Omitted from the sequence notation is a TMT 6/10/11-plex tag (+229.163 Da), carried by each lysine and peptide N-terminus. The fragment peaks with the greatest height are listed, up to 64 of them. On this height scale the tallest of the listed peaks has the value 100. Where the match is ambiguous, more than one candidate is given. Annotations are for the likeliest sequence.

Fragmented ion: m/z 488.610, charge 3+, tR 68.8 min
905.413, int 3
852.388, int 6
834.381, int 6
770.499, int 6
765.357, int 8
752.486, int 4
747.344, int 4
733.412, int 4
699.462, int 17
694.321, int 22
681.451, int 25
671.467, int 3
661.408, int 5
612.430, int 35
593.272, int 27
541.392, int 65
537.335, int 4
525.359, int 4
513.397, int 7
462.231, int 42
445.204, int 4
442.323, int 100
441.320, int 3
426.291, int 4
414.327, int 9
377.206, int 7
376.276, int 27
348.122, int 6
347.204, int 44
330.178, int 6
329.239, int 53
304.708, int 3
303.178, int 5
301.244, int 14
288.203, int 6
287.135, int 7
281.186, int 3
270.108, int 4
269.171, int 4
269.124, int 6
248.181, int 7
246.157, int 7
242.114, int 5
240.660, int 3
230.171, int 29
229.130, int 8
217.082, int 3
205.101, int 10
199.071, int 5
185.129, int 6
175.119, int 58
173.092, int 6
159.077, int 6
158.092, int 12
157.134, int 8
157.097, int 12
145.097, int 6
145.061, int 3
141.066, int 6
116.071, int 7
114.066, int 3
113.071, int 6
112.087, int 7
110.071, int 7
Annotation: y1 +R = 175.119, y2 +A = 246.157, y3 +T = 347.204, y4 +D = 462.231, y5 +M = 593.272, y6 +T = 694.321, y7 +A = 765.357, y8 +S = 852.388, b1 +V = 329.239, b2 +L = 442.323, b3 +V = 541.392, b4 +A = 612.430, b5 +S = 699.462, b6 +A = 770.499, y1-NH3 = 158.092, y2-NH3 = 229.130, y3-NH3 = 330.178, y4-NH3 = 445.204, y7-H2O = 747.344, y8-H2O = 834.381, y9-H2O = 905.413, b5-H2O = 681.451, b6-H2O = 752.486, a1 = 301.244, a2 = 414.327, a3 = 513.397, a5 = 671.467, internal-AS-H2O = 141.066, internal-AT-CO = 145.097, internal-AS = 159.077, internal-AT = 173.092, internal-DT-H2O = 199.071, internal-DT = 217.082, internal-TMD = 348.122, imm. R-NH3 = 112.087, tag ion = 230.171
Possible identities:
1. VLVASATMDTAR (99%)
Molecular formula: C59[13C]4H111N16[15N]O20S
Theoretical neutral mass: 1462.8017 Da
Explained intensity: 79%
Cleavages seen: 11 of 11
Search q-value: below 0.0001
Organism: Homo sapiens
Residues the ladder does not order: none

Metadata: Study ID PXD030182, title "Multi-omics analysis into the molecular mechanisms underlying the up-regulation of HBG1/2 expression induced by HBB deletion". Sample origin: Homo sapiens. Sample details: strain: HUDEP2; material: cells; mixed conditions: wild type and HBB knockout. Proteolysis was carried out with trypsin. Run on LTQ Orbitrap, fragmented with HCD.